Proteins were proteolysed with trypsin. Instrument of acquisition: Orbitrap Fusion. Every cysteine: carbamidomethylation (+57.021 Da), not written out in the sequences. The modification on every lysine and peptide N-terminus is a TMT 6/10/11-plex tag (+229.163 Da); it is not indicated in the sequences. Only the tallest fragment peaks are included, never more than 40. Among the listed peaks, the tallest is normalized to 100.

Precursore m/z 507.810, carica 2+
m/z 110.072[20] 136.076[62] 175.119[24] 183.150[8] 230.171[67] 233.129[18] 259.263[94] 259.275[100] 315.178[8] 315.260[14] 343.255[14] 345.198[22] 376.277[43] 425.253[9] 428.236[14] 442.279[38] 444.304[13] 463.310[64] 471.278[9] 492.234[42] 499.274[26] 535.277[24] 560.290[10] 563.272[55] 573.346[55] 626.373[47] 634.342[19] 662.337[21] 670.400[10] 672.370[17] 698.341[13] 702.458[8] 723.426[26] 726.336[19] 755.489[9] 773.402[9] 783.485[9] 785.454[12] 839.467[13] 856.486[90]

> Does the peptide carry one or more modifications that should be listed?
Nope.

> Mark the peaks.
175.12 y1, 230.17 intact tag, 315.26 a1, 343.26 b1, 425.25 y4-NH3, 442.28 y4, 444.30 b2, 573.35 b3, 670.40 b4, 672.37 y6, 755.49 a5, 783.49 b5

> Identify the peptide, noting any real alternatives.
LTEPIGR
Confidence: firm
Other possibilities: none
Likely co-fragmented peptide: DM[Oxidation]AYAPYSK [z=3] - 376.28 y1, 463.31 y2, 492.23 b2, 563.27 b3, 626.37 y3, 723.43 y4, 726.34 b4